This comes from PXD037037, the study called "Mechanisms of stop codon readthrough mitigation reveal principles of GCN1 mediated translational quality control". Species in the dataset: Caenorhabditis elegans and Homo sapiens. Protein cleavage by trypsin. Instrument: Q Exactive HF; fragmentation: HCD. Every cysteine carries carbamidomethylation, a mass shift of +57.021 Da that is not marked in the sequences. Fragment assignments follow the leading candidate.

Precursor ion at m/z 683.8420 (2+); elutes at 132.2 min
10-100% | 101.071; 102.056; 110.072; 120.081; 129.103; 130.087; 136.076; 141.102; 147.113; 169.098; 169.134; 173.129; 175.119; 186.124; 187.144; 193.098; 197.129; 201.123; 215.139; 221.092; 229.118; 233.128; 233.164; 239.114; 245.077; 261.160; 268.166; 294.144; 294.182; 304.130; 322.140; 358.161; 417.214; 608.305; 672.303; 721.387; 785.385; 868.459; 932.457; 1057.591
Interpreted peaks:
m/z 147.113: y1
m/z 294.182: y2
m/z 672.303: y6
m/z 785.385: y7
m/z 932.457: y8
m/z 221.092: b2
m/z 322.140: b3
m/z 129.103: y1-H2O
m/z 130.087: y1-NH3
m/z 608.305: y6-CH4SO
m/z 721.387: y7-CH4SO
m/z 868.459: y8-CH4SO
m/z 304.130: b3-H2O
m/z 417.214: b4-H2O
m/z 193.098: a2
m/z 294.144: a3
m/z 173.129: internal LS-CO
m/z 187.144: internal TL-CO
m/z 197.129: internal TL-H2O
m/z 201.123: internal LS
m/z 215.139: internal TL
m/z 233.164: internal LF-CO
m/z 261.160: internal LF
m/z 120.081: imm F
m/z 136.076: imm Y
Interpretation: GYTLFLSSGM[Oxidation]FK
Confidence: firm
Modifications: oxidation on M10 | Molecular formula: C64H95N13O18S | Explained intensity: 72% | Cleavages seen: 7 of 11 | Residues the ladder does not order: G1-Y2, S7-M10